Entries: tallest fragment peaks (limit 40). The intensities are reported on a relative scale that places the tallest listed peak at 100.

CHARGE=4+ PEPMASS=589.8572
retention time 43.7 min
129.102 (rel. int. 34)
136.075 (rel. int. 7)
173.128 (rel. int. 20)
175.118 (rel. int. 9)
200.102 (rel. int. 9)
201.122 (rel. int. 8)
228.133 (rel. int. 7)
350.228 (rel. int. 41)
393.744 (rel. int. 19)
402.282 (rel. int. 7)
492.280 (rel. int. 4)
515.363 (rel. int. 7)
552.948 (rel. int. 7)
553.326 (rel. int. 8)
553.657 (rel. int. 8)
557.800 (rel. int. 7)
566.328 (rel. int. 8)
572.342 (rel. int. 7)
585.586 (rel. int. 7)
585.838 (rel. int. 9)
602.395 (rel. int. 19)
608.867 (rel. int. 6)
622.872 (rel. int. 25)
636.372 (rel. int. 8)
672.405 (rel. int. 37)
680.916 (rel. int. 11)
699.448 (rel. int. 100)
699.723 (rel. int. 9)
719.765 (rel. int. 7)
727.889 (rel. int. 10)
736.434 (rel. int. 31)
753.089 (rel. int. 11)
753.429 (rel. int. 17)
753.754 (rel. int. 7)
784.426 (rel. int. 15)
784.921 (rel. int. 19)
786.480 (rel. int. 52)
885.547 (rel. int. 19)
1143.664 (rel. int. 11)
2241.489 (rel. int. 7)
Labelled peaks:
- 175.118: y1
- 402.282: y3
- 515.363: y4
- 602.395: y5
- 699.448: y6
- 350.228: y6 2+
- 786.480: y7
- 393.744: y7 2+
- 885.547: y8
- 201.122: b2
- 492.280: b4
- 566.328: b11 2+
- 622.872: b12 2+
- 672.405: b13 2+
- 736.434: b14 2+
- 553.326: b16 3+
- 173.128: a2
- 228.133: int. VQ
- 136.075: imm. Y
- 553.657: b16 3+ 13C
Rank 1: SLKYGKLGQGVLVQVSPSLVKR
How sure: high
PTMs: none
Formula: C107H186N30O29
Calculated monoisotopic mass: 2355.4002 Da
Protein: Exosome complex component RRP4 (EXOSC2, Q13868)
Species: Homo sapiens
Measured neutral mass: 2355.400 Da
Order taken from the database: S1-L2, K3-Y4, G5-V11, V20-K21

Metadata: Species sampled: Homo sapiens. Enzyme: trypsin. Note that fragmentation was by HCD.